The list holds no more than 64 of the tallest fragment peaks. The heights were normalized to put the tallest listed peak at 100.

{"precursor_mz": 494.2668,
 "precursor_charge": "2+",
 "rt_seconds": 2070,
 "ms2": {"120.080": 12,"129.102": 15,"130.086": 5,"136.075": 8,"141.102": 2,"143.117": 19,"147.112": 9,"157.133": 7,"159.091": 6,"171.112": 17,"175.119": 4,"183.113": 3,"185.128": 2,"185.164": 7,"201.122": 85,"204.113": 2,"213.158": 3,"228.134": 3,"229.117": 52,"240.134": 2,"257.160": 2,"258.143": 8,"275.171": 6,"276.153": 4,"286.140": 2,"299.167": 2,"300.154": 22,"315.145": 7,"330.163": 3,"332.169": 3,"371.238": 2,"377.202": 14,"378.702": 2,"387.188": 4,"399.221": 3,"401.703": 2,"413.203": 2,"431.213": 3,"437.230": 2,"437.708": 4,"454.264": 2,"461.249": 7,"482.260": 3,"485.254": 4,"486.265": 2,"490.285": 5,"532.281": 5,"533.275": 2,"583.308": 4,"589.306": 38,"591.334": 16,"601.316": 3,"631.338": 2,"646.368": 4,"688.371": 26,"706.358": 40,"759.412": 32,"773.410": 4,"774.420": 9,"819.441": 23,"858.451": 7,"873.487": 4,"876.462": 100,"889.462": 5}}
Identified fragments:
  129.102 y1-H2O
  130.086 y1-NH3
  143.117 AV-CO internal
  147.112 y1
  157.133 LA-CO internal
  159.091 Imm-W
  171.112 AV internal
  185.128 LA internal
  201.122 a2
  228.134 AVG internal
  229.117 b2
  257.160 y2-H2O
  258.143 y2-NH3
  275.171 y2
  300.154 b3
  315.145 WQ internal
  399.221 b4
  461.249 y3
  485.254 parent-H2O++
  532.281 y4
  589.306 y5
  688.371 y6
  759.412 y7
Proposed peptide: DLAVGAWQK
Posterior probability: 99%
Molecular formula: C45H70N12O13
Mass error: +0.5 ppm
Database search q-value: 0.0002
Order not shown by the fragments: D1-L2

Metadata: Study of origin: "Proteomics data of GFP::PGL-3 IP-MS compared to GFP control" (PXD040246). The sample was prepared from Caenorhabditis elegans. Conditions of this sample: material: embryos; treatment: heat stress (26 °C); extract: GFP-Trap immunoprecipitation. The proteins had been digested by trypsin. For these measurements the instrument was Orbitrap Exploris 480 and fragmentation was done by HCD.